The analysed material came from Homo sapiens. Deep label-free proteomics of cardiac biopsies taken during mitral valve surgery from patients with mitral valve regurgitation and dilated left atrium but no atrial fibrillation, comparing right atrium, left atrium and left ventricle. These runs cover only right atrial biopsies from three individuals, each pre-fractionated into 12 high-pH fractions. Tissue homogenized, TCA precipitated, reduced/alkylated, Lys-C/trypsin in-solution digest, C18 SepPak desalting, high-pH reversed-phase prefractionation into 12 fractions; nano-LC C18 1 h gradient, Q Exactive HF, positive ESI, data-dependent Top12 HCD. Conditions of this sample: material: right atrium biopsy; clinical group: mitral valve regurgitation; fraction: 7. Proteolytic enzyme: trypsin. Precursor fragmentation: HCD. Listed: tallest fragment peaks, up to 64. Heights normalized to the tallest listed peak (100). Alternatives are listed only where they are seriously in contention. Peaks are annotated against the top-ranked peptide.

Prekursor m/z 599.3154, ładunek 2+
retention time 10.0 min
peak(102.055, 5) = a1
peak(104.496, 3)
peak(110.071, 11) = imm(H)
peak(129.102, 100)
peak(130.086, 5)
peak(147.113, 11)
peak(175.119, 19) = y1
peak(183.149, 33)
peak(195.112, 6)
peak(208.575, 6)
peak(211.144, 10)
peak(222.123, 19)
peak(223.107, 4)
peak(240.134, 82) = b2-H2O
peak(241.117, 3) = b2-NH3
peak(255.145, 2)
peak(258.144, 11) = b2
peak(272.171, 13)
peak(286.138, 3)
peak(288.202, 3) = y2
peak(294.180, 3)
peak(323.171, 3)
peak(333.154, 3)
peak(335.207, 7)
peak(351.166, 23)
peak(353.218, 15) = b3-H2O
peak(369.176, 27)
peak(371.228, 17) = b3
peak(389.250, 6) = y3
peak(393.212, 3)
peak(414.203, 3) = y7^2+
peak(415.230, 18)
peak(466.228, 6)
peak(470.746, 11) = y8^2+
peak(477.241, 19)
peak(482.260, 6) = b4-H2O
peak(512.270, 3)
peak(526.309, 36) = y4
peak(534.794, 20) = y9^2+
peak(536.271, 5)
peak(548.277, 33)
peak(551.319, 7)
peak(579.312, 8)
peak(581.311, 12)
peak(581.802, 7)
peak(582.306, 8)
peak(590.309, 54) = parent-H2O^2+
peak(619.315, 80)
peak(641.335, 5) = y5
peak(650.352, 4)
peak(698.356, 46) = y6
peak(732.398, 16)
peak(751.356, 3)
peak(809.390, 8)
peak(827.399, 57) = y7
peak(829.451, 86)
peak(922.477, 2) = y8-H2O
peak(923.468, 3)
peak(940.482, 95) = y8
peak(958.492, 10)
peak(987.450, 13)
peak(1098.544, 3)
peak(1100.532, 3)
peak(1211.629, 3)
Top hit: EKLEGDHTIR (99%)
Mods: none
Formula: C50H84N16O18
Theoretical neutral mass: 1196.6149 Da
Explained intensity: 44%
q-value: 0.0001
Source protein: TP53-binding protein 1 (TP53BP1, Q12888)
Residues: 1075-1084
Taxon: Homo sapiens
Observed mass: 1196.616 Da